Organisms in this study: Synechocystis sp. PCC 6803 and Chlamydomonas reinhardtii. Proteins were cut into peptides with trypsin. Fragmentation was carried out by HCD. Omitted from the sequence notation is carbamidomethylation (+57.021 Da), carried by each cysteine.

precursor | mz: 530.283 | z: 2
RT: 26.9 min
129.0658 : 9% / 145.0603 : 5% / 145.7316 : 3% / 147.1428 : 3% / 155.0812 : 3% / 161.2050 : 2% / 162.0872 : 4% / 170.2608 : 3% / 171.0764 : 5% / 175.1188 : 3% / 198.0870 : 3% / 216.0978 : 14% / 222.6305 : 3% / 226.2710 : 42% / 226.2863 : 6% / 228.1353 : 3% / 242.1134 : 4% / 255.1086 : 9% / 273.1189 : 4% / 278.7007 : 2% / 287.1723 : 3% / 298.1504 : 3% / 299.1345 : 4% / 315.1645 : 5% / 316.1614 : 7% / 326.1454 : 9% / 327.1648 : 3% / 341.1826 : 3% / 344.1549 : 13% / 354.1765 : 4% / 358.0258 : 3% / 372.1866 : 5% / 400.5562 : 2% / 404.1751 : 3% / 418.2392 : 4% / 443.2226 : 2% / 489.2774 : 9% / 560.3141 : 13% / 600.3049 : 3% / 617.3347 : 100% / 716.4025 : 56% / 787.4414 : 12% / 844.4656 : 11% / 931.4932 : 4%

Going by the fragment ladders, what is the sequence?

The precursor m/z of 530.283 at charge 2+ translates to a neutral mass of 1058.551 Da.

y ions in order from the C-terminus, measured from water plus a proton (19.018):
y1 175.1188: +156.1010 = R
y? 418.2392: +243.1204 = maybe D + K, or G + W, or R + S; order not shown
y? 489.2774: +71.0382 = A
y? 560.3141: +71.0367 = A
y? 617.3347: +57.0206 = G
y? 716.4025: +99.0678 = V
y? 787.4414: +71.0389 = A
y? 844.4656: +57.0242 = G
y? 931.4932: +87.0276 = S
Last y ion to whole peptide (MH+): 128.07 = maybe Q, or A + G; order not shown

Take a proton (1.007) as the start and read the b series from the N-terminus:
b? 129.0658: +128.0585 = maybe Q, or A + G; order not shown
b? 216.0978: +87.0320 = S
b? 273.1189: +57.0211 = G
b? 344.1549: +71.0360 = A
b? 443.2226: +99.0677 = V

What the steps support is {128.0585}SGAVGAA{243.1204}R; they leave the rest open.

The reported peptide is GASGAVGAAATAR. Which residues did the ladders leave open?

Gap 128.0585 -> GA (128.059)
Gap 243.1204 -> ATA (243.122)
Peptide mass: 1058.547 Da (calculated).

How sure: confident
Ions assigned:
617.3347  y7
716.4025  y8
216.0978  b3
344.1549  b5
560.3141  y6
787.4414  y9
844.4656  y10
255.1086  b4-H2O
326.1454  b5-H2O
489.2774  y5
129.0658  b2
316.1614  a5
315.1645  internal SGAV
145.0603  internal SG
931.4932  y11
418.2392  y4
273.1189  b4
198.0870  b3-H2O
175.1188  y1
600.3049  y7-NH3
228.1353  internal GAV
443.2226  b6